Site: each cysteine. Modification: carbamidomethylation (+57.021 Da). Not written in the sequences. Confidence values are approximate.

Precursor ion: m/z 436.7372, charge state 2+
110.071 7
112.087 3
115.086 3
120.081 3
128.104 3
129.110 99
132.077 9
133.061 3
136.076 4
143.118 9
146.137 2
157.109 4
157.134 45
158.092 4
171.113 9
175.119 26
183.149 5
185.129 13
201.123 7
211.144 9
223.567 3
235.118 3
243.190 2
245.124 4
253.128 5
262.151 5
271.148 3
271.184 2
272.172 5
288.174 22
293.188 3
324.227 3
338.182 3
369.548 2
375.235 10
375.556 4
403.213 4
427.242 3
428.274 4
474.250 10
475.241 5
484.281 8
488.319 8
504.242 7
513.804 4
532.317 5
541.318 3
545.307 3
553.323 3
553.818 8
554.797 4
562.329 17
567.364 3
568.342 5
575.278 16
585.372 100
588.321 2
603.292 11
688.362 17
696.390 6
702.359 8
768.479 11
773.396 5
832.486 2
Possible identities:
#1 VAVEAPMR, probability 90%
Formula: C37H65N11O11S; Theoretical neutral mass: 871.4586 Da; Precursor error: +1.5 ppm; Intensity explained: 15%; Protein: Reticulon-4 (RTN4, Q9NQC3); Residues: 374-381; Order taken from the database: P6-M7
Marked peaks: 112.09 imm(R-NH3) | 143.12 a2 | 157.11 y1-H2O | 158.09 y1-NH3 | 171.11 b2 | 175.12 y1 | 403.21 y3 | 474.25 y4 | 603.29 y5 | 702.36 y6 | 773.40 y7

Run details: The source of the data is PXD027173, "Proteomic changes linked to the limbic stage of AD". This one is from Homo sapiens. Experimental condition: material: brain tissue, entorhinal cortex; clinical group: Alzheimer's disease (Braak stage III-IV); extract: NAS-d3 chemical acetylation, unenriched peptides (global proteome and acetylome). The proteins had been digested by trypsin. Precursors were fragmented using HCD; instrument: Q Exactive HF.